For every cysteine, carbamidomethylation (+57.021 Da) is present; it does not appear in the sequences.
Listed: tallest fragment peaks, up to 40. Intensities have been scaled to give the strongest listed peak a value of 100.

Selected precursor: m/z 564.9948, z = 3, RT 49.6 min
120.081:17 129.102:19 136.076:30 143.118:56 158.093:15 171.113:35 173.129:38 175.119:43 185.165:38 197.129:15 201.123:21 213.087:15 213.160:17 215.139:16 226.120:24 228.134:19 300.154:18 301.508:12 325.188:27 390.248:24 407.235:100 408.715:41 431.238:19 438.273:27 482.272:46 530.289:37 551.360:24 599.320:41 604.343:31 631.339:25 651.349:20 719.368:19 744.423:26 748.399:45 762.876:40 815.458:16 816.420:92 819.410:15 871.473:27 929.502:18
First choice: LPQVLINVPDVDKSR (0.99)
Modified residues: none | Monoisotopic mass: 1691.9570 Da | Precursor error: +3.3 ppm | Intensity explained: 28% | Bonds covered: 7 of 14 | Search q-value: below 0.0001 | Order not shown by the fragments: L1-V4, I6-V8, V11-D12, K13-S14
Ion assignments: 158.093 y1-NH3 | 175.119 y1 | 325.188 PQV internal | 390.248 y3 | 408.715 y7 2+ | 438.273 b4 | 551.360 b5 | 604.343 y5 | 719.368 y6 | 816.420 y7

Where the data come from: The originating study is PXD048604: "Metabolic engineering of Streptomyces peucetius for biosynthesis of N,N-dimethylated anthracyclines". Sample: Streptomyces peucetius subsp. caesius. The protease used was trypsin. Spectra from Q Exactive HF, fragmentation method HCD.